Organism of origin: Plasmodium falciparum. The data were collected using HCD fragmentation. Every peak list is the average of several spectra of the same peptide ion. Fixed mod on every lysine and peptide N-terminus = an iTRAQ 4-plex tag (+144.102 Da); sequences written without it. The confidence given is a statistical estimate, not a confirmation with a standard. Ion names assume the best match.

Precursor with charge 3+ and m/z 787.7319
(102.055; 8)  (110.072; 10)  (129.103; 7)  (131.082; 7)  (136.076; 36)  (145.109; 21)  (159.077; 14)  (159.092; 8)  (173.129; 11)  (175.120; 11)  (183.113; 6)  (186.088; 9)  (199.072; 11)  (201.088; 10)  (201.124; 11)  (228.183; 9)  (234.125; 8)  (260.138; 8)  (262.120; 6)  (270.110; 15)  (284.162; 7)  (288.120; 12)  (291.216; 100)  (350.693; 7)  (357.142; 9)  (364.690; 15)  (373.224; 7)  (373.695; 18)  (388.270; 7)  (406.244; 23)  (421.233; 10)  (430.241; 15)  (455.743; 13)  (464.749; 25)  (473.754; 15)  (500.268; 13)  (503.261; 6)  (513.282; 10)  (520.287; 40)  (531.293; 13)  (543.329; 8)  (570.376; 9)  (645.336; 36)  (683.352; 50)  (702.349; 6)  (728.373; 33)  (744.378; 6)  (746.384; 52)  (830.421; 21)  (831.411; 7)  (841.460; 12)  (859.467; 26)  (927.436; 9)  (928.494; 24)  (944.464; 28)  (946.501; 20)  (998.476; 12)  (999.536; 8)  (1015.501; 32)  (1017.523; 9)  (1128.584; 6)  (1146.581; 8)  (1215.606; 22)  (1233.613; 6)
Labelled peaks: y1 +K 291.216, y2 +D 406.244, y3 +N 520.287, y4 +Y 683.352, y5 +F 830.421, y6 +N 944.464, y7 +A 1015.501, y8 +I 1128.584, b1 +D 260.138, b2 +L 373.224, b3 +G 430.241, b4 +T 531.293, b5 +N 645.336, b6 +T 746.384, b7 +L 859.467, b8 +S 946.501, b10 +AE 1146.581, b11 +S 1233.613, y3-17 503.261, y6-17 927.436, y7-17 998.476, b4-18 513.282, b6-18 728.373, b7-18 841.460, b8-18 928.494, b9-18 999.536, GT-28 internal 131.082, GT internal 159.077, LS-28 internal 173.129, LS-18 internal 183.113, AN internal 186.088, AE internal 201.088, LS internal 201.124, NF-28 internal 234.125, NF internal 262.120, SAE-18 internal 270.110, SAE internal 288.120, immonium E 102.055, immonium Y 136.076, cleaved tag 145.109, y5 M+1 831.411
Plausible peptides:
- DLGTNTLSAESIANFYNDK: 0.99
Modified residues: only the fixed ones | Intensity explained: 75% | Cleavages seen: 17 of 18 | Order not fixed by the main ion series: A9-E10